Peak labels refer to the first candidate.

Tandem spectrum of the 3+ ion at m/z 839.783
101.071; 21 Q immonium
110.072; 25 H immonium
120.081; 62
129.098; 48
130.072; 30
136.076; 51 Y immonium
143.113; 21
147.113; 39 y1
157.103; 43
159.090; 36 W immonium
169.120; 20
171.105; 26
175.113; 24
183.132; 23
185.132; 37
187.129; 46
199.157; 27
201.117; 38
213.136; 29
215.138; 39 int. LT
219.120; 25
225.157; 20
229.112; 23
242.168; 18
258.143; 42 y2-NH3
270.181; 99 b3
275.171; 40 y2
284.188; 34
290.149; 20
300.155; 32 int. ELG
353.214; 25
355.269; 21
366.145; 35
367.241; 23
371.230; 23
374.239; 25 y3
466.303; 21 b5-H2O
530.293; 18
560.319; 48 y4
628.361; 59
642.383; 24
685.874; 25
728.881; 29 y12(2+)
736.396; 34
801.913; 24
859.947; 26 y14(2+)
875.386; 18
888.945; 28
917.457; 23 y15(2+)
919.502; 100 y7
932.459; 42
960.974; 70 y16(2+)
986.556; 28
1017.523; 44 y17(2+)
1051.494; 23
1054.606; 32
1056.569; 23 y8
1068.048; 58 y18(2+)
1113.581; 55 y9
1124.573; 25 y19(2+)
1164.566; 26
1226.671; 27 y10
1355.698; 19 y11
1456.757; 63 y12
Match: VGILTLSDYVTELGHPYVWVQK, probability 99%
Theoretical neutral mass: 2516.3315 Da | Cleavages seen: 16 of 21

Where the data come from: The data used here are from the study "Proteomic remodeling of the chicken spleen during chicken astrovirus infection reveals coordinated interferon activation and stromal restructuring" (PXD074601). The sample was prepared from Gallus gallus. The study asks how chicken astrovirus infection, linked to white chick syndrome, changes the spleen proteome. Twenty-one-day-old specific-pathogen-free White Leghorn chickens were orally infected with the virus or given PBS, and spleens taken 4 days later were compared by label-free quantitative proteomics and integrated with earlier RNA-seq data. The sample: strain: specific-pathogen-free White Leghorn; material: spleen; time: 4 days post-infection. The proteins had been digested by trypsin. The mass spectrometer was Q Exactive.